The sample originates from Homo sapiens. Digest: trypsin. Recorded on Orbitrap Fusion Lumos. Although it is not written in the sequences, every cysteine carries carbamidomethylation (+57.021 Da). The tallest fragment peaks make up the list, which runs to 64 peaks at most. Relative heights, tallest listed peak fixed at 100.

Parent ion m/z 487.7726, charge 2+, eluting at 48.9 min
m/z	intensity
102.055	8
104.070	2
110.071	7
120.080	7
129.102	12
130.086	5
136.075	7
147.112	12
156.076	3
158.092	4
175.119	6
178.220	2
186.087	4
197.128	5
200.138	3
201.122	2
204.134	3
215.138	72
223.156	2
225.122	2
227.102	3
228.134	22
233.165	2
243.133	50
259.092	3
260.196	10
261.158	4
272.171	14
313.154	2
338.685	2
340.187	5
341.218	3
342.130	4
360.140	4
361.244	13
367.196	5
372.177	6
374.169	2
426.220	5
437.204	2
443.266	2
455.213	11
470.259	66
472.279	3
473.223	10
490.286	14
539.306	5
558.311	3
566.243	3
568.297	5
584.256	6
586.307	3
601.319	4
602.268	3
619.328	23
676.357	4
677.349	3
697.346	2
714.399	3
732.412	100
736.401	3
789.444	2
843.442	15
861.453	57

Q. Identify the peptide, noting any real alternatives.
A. {"IELEETIK": "99%"}

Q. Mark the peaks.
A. E immonium at 102.055; y1-H2O+ at 129.102; y1-NH3+ at 130.086; y1+ at 147.112; a2+ at 215.138; b2-H2O+ at 225.122; b2+ at 243.133; int(EE) at 259.092; y2+ at 260.196; int(EET-H2O) at 342.130; int(EET) at 360.140; y3+ at 361.244; int(ELE) at 372.177; y4-H2O+ at 472.279; int(LEET) at 473.223; y4+ at 490.286; y5-H2O+ at 601.319; y5+ at 619.328; y6-H2O+ at 714.399; y6+ at 732.412; y7-H2O+ at 843.442; y7+ at 861.453

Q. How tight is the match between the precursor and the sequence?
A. The error is -2.6 ppm, given a calculated m/z of 487.7739.

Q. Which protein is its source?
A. NADH dehydrogenase [ubiquinone] 1 alpha subcomplex subunit 6 (NDUFA6, P56556), residues 88 to 95.

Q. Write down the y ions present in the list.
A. y1, y2, y3, y4, y5, y6 and y7.